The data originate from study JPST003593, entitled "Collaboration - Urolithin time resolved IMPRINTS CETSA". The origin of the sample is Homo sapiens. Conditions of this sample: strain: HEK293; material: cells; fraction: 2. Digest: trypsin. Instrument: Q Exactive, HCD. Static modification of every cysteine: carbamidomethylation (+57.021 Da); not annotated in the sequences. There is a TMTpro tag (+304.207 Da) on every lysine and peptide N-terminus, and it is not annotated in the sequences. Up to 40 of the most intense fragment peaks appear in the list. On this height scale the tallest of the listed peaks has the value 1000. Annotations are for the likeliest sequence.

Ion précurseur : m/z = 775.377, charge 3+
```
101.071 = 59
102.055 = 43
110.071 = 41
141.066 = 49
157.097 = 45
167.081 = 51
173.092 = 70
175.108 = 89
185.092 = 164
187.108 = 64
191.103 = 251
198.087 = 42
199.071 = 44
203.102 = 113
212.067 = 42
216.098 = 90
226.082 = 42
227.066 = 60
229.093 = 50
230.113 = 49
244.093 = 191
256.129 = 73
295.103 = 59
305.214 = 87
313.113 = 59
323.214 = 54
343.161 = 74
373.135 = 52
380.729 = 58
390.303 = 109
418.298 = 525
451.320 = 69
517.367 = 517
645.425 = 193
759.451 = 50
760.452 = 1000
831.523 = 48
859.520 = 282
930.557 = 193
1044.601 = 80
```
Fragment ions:
  191.103 y2
  418.298 b1
  517.367 b2
  645.425 b3
  760.452 b4
  859.520 b5
  930.557 b6
  1044.601 b7
  173.092 y2-H2O
  390.303 a1
  831.523 a5
  175.108 internal-TT-CO
  185.092 internal-TT-H2O
  198.087 internal-NT-H2O
  203.102 internal-TT
  216.098 internal-NT
  229.093 internal-NN
  244.093 internal-QD
  343.161 internal-VQD
  373.135 internal-NEE
  101.071 Imm-Q
  102.055 Imm-E
  305.214 cleaved tag
Likeliest peptide: LVQDVANNTNEEAGDGTTTA
Reliability: 90%
Runners-up: none close
Molecular formula: C88[13C]7H155N25[15N]2O40
Theoretical neutral mass: 2323.1100 Da
Backbone bonds with an ion: 8 of 19
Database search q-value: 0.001
Observed mass: 2323.109 Da
Peptide ends: one end was not made by the enzyme
Order not fixed by the main ion series: N8-T18, T19-A20